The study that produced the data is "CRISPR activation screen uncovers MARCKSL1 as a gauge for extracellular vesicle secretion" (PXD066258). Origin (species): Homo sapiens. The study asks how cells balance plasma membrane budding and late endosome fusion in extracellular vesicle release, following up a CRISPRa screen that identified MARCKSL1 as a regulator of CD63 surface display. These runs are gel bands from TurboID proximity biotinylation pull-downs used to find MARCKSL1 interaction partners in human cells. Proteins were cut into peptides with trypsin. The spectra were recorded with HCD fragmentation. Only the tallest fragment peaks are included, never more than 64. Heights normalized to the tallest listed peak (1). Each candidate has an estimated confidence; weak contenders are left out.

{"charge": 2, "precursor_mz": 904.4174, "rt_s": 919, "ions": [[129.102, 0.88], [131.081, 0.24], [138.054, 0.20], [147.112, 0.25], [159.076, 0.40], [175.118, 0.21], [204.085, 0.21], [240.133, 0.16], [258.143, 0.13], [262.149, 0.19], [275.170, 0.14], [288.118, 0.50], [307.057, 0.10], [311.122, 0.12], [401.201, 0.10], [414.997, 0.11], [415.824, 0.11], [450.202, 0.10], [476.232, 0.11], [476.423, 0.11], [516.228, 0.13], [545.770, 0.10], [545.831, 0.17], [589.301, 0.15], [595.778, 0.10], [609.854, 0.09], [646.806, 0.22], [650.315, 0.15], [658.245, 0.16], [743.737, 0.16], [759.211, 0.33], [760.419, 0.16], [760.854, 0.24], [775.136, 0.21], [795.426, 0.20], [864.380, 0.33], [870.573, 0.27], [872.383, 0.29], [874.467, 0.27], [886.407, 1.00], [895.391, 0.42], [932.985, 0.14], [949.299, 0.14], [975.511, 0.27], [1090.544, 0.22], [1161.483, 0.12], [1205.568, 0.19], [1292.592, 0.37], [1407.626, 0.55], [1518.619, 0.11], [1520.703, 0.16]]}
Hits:
1. SAEIDSDDTGGSAAQKQK	almost certain, 99%
Modified residues: none; Intensity explained: 47%; Organism: Homo sapiens; Observed mass: 1806.820 Da; Order not shown by the fragments: S1-A2, S12-K16
Ion assignments:
* 129.102 = y1-18
* 1407.626 = y14
* 288.118 = b3
* 159.076 = b2
* 1292.592 = y13
* 975.511 = y10
* 874.467 = y9
* 147.112 = y1
* 760.854 = y15(2+)
* 131.081 = a2
* 646.806 = y13(2+)
* 1090.544 = y11
* 1205.568 = y12
* 1520.703 = y15
* 760.419 = y7
* 275.170 = y2
* 258.143 = y2-17
* 516.228 = b5
* 401.201 = b4
* 545.770 = y11(2+)